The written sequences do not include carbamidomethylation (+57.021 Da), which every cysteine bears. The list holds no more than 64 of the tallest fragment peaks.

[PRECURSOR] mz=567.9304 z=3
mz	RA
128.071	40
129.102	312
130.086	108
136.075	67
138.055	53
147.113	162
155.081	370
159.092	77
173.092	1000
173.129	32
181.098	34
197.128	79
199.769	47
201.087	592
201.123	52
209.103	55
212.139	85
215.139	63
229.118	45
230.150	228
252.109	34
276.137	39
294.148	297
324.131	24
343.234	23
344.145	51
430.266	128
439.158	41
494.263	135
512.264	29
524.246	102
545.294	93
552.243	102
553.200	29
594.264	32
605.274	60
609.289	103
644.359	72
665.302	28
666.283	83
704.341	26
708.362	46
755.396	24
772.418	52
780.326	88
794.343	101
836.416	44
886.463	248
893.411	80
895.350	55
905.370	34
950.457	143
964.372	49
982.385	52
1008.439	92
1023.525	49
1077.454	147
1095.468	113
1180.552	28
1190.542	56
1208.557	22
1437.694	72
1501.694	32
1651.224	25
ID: AELDDAHNQVDSIM[+15.9949]K
P(correct): 0.99
Close rivals: none
PTMs: oxidation on M14 | Mass error: +1.1 ppm | Cleavages seen: 8 of 14
Ion assignments: 147.11 y1 | 294.15 y2 | 494.26 y4 | 609.29 y5 | 708.36 y6 | 836.42 y7 | 950.46 y8 | 1501.69 y13 | 201.09 b2 | 129.10 y1-H2O | 130.09 y1-NH3 | 230.15 y2-CH4SO | 276.14 y2-H2O | 343.23 y3-CH4SO | 430.27 y4-CH4SO | 545.29 y5-CH4SO | 644.36 y6-CH4SO | 772.42 y7-CH4SO | 886.46 y8-CH4SO | 1023.53 y9-CH4SO | 1437.69 y13-CH4SO | 173.09 a2 | 324.13 internal-DAH | 344.15 internal-LDD | 439.16 internal-DDAH

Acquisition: The sample under study is from Schistosoma mansoni. Recorded for this sample: material: esophageal fragment; time: adult, 45 days after mouse infection. Digestion enzyme: trypsin.